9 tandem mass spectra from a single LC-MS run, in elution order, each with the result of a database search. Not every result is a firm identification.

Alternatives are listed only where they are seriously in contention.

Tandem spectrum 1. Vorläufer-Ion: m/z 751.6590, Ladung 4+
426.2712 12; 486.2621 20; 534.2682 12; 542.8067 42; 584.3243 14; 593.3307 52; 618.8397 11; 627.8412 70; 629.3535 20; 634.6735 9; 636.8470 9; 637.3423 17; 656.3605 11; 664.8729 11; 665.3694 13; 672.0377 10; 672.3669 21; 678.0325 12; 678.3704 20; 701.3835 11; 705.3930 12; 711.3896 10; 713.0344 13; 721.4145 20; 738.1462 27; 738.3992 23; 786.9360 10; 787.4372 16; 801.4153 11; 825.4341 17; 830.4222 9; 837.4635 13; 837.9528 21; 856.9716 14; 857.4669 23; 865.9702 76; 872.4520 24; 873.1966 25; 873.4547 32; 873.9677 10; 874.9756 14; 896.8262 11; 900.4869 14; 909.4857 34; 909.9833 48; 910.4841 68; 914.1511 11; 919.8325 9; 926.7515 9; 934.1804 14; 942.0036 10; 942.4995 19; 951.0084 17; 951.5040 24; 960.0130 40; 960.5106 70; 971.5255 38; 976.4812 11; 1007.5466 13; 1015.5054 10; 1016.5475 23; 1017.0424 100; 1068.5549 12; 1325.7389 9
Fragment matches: no assignments
Leading candidate: unidentified

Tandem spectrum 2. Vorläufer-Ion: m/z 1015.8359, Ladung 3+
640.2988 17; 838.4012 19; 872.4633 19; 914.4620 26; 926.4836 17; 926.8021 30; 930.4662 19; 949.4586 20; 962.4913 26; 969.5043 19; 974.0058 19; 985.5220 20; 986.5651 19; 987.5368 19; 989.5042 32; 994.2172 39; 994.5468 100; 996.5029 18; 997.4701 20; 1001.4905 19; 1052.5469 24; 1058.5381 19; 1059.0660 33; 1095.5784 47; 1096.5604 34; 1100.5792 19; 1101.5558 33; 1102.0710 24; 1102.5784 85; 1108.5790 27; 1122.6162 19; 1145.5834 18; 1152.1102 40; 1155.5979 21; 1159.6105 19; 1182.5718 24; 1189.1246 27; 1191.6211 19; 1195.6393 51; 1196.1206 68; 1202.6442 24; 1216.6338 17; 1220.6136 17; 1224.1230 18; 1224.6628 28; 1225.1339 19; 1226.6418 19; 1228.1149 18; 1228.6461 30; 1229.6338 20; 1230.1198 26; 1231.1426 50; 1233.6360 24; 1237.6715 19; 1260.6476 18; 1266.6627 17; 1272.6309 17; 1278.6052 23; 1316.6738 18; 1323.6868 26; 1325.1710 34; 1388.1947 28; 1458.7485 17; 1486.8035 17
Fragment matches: no assignments
Leading candidate: unknown

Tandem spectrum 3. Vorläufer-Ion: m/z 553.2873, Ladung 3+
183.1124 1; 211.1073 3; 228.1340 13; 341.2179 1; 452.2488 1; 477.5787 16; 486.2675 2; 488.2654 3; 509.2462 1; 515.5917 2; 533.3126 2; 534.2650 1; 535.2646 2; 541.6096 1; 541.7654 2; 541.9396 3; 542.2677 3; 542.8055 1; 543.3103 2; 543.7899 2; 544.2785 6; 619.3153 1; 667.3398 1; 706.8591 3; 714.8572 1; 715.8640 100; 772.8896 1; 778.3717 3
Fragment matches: no assignments
Leading candidate: no peptide assigned

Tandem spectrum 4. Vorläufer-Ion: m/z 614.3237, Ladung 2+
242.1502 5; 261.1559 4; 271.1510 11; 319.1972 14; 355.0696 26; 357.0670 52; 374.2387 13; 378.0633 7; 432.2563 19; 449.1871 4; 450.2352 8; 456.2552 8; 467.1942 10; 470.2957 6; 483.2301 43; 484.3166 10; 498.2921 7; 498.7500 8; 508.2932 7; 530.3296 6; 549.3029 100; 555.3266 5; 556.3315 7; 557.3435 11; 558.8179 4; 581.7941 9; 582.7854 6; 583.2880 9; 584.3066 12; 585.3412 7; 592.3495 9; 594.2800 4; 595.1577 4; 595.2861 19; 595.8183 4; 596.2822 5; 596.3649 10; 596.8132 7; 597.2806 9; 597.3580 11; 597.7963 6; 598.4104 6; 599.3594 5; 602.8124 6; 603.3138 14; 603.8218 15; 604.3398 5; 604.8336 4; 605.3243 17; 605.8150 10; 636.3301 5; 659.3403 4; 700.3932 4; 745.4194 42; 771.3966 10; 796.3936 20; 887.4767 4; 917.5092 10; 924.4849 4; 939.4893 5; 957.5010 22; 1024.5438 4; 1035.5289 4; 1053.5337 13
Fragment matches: 432.2563: y3 +KER, 745.4194: y6 +LAE, 957.5010: y8 +PD, 271.1510: b3 +GGR, 483.2301: b5 +PD, 796.3936: b8 +LAE, 924.4849: b9 +K, 1053.5337: b10 +E, 939.4893: y8-H2O, 1035.5289: b10-H2O, 605.3243: precursor-H2O^2, 605.8150: precursor-NH3^2
Leading candidate: GGRPDLAEKER
Match confidence: uncertain

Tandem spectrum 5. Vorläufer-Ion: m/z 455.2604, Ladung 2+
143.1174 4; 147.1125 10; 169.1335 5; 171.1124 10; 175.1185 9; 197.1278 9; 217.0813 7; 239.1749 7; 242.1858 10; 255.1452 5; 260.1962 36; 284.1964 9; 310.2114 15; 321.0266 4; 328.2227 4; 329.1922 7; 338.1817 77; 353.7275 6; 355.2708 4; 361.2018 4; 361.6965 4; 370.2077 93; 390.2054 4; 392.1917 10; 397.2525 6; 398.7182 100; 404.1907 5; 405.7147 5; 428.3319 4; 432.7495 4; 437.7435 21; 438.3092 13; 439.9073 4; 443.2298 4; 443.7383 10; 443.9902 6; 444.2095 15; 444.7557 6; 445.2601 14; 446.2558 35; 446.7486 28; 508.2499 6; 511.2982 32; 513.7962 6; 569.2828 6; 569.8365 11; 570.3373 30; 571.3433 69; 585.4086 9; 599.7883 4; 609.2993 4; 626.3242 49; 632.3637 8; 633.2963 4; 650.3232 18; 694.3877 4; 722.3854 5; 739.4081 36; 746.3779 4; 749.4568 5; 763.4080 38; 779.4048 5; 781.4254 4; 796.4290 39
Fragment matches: 147.1125: y1 +K, 260.1962: y2 +L, 397.2525: y3 +H, 511.2982: y4 +N, 626.3242: y5 +D, 739.4081: y6 +L, 370.2077: y6^2, 796.4290: y7 +G, 398.7182: y7^2, 171.1124: b2 +LG, 284.1964: b3 +L, 650.3232: b6 +DNH, 763.4080: b7 +L, 242.1858: y2-H2O, 609.2993: y5-NH3, 722.3854: y6-NH3, 361.2018: y6-H2O^2, 361.6965: y6-NH3^2, 779.4048: y7-NH3, 390.2054: y7-NH3^2, 633.2963: b6-NH3, 746.3779: b7-NH3, 143.1174: a2, 446.2558: precursor-H2O^2, 446.7486: precursor-NH3^2
Leading candidate: LGLDNHLK
Match confidence: secure
Modified residues: none | Bonds covered: 7 of 7

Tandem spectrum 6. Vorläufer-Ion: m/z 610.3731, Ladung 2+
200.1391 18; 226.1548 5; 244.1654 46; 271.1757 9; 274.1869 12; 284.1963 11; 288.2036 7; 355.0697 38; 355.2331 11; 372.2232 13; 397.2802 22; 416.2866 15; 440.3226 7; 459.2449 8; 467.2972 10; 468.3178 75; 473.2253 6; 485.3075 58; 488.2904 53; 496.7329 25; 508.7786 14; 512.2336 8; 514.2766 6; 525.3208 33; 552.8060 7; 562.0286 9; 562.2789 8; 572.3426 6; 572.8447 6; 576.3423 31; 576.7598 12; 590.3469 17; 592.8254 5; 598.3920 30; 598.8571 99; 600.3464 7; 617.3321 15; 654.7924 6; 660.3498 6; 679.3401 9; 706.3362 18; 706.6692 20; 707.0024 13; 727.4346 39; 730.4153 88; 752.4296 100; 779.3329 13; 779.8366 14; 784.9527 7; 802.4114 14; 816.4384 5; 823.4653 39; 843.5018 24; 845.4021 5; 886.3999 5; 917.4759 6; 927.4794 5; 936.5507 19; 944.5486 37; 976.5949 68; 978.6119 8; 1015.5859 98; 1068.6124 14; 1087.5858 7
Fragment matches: 244.1654: y2 +PK, 752.4296: y7, 823.4653: y8 +A, 936.5507: y9 +I, 525.3208: y10^2 +I, 284.1963: b3 +AVI, 397.2802: b4 +I, 468.3178: b5 +A, 226.1548: y2-H2O, 440.3226: a5
Leading candidate: AVIIAPNPSIPK
Match confidence: probable
Modified residues: none | Bonds covered: 5 of 11

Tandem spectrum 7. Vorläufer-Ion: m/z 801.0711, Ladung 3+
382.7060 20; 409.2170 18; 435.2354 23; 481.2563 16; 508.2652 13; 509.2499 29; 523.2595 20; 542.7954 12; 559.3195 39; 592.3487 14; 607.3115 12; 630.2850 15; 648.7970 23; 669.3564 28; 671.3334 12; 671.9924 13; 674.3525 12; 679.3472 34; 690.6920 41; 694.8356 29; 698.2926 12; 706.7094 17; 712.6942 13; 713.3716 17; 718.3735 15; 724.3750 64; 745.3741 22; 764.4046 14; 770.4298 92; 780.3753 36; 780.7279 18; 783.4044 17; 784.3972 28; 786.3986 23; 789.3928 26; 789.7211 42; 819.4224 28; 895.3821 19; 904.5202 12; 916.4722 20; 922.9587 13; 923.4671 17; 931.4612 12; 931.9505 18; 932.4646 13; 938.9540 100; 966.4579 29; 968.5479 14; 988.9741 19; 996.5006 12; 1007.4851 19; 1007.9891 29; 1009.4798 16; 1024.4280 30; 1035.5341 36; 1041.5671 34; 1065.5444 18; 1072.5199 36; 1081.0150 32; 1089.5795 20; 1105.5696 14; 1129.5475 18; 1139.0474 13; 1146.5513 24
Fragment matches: no assignments
Leading candidate: unknown

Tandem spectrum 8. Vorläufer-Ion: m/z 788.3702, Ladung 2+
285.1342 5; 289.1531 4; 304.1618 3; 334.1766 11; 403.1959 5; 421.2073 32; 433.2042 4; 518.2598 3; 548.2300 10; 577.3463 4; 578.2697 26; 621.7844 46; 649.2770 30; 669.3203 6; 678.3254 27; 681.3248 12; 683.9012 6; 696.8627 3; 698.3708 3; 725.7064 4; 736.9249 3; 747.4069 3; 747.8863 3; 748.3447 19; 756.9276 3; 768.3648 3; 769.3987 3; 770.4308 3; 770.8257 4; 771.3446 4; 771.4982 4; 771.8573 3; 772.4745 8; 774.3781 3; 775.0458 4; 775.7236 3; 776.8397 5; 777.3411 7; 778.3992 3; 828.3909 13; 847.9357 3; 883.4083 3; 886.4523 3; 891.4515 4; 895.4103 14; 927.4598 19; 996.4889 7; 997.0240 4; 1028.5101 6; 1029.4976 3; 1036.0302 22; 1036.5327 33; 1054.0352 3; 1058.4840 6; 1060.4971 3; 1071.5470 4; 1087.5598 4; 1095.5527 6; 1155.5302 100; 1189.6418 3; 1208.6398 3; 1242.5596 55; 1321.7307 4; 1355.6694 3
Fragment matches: no assignments
Leading candidate: no peptide assigned

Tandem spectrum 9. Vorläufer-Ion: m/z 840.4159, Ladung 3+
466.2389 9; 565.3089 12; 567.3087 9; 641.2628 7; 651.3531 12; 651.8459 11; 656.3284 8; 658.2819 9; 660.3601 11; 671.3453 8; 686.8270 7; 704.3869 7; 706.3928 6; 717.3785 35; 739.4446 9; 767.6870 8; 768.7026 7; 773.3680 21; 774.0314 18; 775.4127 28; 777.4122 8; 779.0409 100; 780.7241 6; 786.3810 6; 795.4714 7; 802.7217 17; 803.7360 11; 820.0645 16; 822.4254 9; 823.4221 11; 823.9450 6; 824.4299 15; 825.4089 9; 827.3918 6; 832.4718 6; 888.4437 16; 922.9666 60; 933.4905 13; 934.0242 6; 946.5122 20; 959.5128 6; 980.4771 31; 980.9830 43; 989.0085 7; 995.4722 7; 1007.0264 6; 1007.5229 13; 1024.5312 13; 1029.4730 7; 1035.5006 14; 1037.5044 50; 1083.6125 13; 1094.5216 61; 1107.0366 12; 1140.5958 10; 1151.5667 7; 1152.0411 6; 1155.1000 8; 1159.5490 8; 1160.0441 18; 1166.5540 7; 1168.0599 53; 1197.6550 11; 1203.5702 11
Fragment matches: 704.3869: y7, 686.8270: y12^2, 922.9666: y16^2, 980.4771: y17^2 +D, 1037.5044: y18^2 +N, 1094.5216: y19^2 +N, 1168.0599: y20^2 +F, 779.0409: y20^3, 1203.5702: y21^2 +A, 802.7217: y21^3, 1159.5490: y20-NH3^2, 658.2819: b6-NH3, 1035.5006: b18-H2O^2, 980.9830: y17^2+i, 1160.0441: y20-NH3^2+i
Leading candidate: IAFNNDYPLVMEFNFSGKDGIK
Match confidence: probable
Modified residues: none | Bonds covered: 8 of 21

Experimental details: Sample details: organism: acid mine drainage microbial community; material: biofilm; time: time point 0; setting: laboratory bioreactor, 40 °C, aerobic. Protein cleavage by trypsin. Peptides were fragmented with CID and the spectra were recorded on LTQ Orbitrap Velos.